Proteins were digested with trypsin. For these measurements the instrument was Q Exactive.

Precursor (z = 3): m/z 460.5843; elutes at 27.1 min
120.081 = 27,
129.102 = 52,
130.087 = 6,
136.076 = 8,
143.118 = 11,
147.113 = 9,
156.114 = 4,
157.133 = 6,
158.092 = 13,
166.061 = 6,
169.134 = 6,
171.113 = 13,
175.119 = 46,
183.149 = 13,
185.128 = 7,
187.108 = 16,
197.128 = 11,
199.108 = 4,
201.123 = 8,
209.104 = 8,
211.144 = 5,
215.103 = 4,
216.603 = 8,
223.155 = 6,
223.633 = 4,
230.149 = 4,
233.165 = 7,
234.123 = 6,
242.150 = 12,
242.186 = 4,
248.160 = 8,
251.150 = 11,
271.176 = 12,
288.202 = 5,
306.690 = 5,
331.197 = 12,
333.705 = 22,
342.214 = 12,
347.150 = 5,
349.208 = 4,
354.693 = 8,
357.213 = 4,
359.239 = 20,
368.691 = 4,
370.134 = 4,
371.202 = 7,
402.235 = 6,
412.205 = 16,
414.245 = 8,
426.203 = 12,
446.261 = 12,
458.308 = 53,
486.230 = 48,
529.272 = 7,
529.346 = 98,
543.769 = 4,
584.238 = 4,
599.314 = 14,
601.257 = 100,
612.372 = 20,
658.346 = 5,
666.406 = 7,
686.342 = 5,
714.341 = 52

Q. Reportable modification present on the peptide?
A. The answer is no.

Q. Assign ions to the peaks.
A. 175.12: y1 +R; 288.20: y2 +L; 359.24: y3 +A; 458.31: y4 +V; 529.35: y5 +A; 666.41: y6 +H; 333.71: y6++; 215.10: b2 +DV; 371.20: b3 +R; 486.23: b4 +D; 601.26: b5 +D; 714.34: b6 +L; 426.20: b7++ +H; 158.09: y1-NH3; 271.18: y2-NH3; 342.21: y3-NH3; 187.11: a2; 686.34: a6; 143.12: int AV-CO; 157.13: int AL-CO; 171.11: int AV; 185.13: int AL; 209.10: int HA; 223.16: int LH-CO; 242.15: int AVA; 251.15: int LH

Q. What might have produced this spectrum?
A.
1. DVRDDLHAVALR | firm

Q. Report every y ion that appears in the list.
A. y1, y2, y3, y4, y5 and y6.